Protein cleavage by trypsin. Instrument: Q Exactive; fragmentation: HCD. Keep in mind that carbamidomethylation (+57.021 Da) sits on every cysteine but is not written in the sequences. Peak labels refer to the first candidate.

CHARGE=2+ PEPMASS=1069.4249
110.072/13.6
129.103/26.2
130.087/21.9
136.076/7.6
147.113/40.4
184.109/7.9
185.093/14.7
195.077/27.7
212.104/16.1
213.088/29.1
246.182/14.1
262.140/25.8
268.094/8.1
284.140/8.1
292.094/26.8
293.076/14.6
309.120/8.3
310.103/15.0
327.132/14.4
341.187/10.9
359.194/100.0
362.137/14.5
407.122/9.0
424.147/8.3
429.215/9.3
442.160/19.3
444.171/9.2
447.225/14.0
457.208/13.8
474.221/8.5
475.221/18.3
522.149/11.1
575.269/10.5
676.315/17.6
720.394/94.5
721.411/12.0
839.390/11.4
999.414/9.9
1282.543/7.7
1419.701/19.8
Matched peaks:
y1 147.113
y2 262.140
y3 359.194
y4 474.221
y5 575.269
y6 676.315
y8 999.414
y10 1282.543
b2 212.104
b3 327.132
y1-H2O 129.103
y1-NH3 130.087
b2-NH3 195.077
b3-H2O 309.120
b3-NH3 310.103
b4-NH3 424.147
a2 184.109
PD-CO internal 185.093
PD internal 213.088
PW internal 284.140
PDND internal 442.160
PWC internal 444.171
Y immonium 136.076
Sequence: NPDNDENGPWCYTTDPDK
ID confidence: 0.99
Mods: only the fixed ones
Cleavages seen: 10 of 17